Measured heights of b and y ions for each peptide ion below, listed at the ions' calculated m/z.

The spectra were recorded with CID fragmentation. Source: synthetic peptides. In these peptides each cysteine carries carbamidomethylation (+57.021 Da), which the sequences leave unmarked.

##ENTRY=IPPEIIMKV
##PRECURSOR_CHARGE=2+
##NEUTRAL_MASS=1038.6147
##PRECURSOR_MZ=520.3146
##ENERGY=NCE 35
MZ,Abund,assignment
211.144,15,b(2)
246.181,54,y(2)
302.199,1,y(5) 2+
308.197,1,b(3)
366.720,1,y(6) 2+
377.222,3,y(3)
415.246,12,y(7) 2+
461.775,89,b(8) 2+
463.773,100,y(8) 2+
490.306,3,y(4)
550.324,4,b(5)
603.390,2,y(5)
663.408,4,b(6)
732.432,1,y(6)
794.448,80,b(7)
829.485,55,y(7)
922.543,47,b(8)
926.538,4,y(8)
$$$$

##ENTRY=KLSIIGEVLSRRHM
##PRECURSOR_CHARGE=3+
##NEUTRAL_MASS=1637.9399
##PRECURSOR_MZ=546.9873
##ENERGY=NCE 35
MZ,Abund,assignment
165.113,1,b(3) 2+
222.113,1,y(3) 2+
242.186,2,b(2)
278.197,1,b(5) 2+
287.117,1,y(2)
300.163,1,y(4) 2+
329.218,1,b(3)
371.229,1,b(7) 2+
400.221,1,y(6) 2+
442.302,1,b(4)
443.218,1,y(3)
449.756,12,y(7) 2+
477.305,2,b(9) 2+
520.821,2,b(10) 2+
542.788,1,y(9) 2+
555.386,1,b(5)
598.872,2,b(11) 2+
599.319,9,y(4)
599.330,9,y(10) 2+
612.408,1,b(6)
655.872,11,y(11) 2+
676.922,3,b(12) 2+
686.352,1,y(5)
699.388,65,y(12) 2+
741.451,2,b(7)
745.452,56,b(13) 2+
755.930,100,y(13) 2+
799.436,1,y(6)
840.519,1,b(8)
898.504,1,y(7)
953.603,1,b(9)
1027.547,1,y(8)
1040.635,1,b(10)
1084.568,1,y(9)
1196.736,1,b(11)
1197.652,1,y(10)
$$$$

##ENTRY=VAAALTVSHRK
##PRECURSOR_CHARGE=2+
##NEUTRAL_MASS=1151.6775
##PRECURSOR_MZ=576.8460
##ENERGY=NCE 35
MZ,Abund,assignment
171.113,4,b(2)
242.150,15,b(3)
303.214,7,y(2)
313.187,16,b(4)
364.214,6,y(6) 2+
420.756,13,y(7) 2+
426.271,12,b(5)
440.273,17,y(3)
456.275,29,y(8) 2+
491.793,80,y(9) 2+
503.793,42,b(10) 2+
527.305,91,y(4)
527.312,91,y(10) 2+
527.319,91,b(6)
626.373,49,y(5)
626.387,49,b(7)
713.419,3,b(8)
727.421,100,y(6)
840.505,39,y(7)
850.478,4,b(9)
911.542,14,y(8)
982.579,14,y(9)
1006.579,16,b(10)
1053.616,1,y(10)
$$$$